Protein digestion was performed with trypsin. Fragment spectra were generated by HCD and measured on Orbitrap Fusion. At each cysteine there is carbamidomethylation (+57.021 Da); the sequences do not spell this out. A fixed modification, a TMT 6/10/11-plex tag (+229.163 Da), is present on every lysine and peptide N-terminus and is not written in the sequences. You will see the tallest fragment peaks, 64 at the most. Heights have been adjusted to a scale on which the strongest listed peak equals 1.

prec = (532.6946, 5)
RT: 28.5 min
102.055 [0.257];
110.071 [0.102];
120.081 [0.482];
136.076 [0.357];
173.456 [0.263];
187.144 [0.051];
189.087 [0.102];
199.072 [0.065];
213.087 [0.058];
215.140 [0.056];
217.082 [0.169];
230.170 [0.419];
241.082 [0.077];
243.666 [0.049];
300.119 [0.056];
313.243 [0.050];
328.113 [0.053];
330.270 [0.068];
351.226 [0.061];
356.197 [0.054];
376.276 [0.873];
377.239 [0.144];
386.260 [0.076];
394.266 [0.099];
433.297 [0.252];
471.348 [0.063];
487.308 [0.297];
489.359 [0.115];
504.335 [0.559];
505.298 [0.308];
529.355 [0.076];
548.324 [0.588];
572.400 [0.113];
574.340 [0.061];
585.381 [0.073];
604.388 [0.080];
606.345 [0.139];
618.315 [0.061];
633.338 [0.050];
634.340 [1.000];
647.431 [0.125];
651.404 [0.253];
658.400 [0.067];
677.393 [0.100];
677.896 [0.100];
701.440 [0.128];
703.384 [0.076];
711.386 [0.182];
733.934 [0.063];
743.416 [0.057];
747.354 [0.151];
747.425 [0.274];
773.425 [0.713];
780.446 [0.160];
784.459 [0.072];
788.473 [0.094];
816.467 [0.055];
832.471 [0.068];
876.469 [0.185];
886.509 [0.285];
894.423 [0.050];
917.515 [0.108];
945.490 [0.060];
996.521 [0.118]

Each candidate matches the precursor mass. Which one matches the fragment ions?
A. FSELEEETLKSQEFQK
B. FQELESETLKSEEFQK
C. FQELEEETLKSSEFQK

Candidate B: FQELESETLKSEEFQK.

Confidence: 0.99
Ions assigned:
mz,ion
102.055,immonium E
120.081,immonium F
187.144,int. TL-CO
189.087,int. ES-CO
199.072,int. ES-H2O
215.140,int. TL
217.082,int. ES
230.170,cleaved tag
376.276,y1
377.239,b1
471.348,int. LK
487.308,y2-NH3
504.335,y2
505.298,b2
572.400,int. TLK
574.340,int. KSE
606.345,a3
634.340,b3
651.404,y3
677.393,y7^2
677.896,y7^2 isotope
701.440,int. ETLK
703.384,int. KSEE
733.934,y8^2
747.425,b4
780.446,y4
784.459,y9^2
832.471,b10^2
876.469,b5
945.490,b6-H2O
996.521,y6